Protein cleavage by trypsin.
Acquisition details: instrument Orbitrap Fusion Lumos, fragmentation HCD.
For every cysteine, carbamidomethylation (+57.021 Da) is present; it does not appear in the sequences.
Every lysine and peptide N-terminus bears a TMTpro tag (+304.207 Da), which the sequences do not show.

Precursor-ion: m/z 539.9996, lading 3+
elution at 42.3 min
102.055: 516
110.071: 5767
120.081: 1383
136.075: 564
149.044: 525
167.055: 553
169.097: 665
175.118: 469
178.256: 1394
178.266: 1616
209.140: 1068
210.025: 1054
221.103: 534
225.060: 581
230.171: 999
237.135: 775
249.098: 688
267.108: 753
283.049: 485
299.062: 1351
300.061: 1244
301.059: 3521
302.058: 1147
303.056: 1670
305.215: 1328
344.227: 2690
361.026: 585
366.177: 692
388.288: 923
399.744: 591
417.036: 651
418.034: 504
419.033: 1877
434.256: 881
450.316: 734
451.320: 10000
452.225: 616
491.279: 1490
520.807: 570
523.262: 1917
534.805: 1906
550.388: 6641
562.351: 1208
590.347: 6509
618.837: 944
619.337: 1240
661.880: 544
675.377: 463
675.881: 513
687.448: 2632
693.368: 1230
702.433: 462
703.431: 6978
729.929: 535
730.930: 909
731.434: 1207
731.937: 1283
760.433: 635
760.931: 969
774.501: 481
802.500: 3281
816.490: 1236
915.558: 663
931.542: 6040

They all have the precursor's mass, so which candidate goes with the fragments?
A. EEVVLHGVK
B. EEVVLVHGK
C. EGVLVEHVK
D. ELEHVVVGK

Best fit: C
The number of matched b and y ions is 4 for A, 2 for B, 13 for C and 2 for D.

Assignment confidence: 0.99
Peak assignments: 451.320 is y1 | 550.388 is y2 | 687.448 is y3 | 344.227 is y3++ | 816.490 is y4 | 915.558 is y5 | 434.256 is b1 | 491.279 is b2 | 590.347 is b3 | 703.431 is b4 | 802.500 is b5 | 931.542 is b6 | 534.805 is b7++ | 399.744 is y4-H2O++ | 562.351 is a3 | 774.501 is a5 | 209.140 is internal HV-CO | 237.135 is internal HV | 249.098 is internal EH-H2O | 267.108 is internal EH | 366.177 is internal VEH | 102.055 is imm E | 110.071 is imm H | 305.215 is intact tag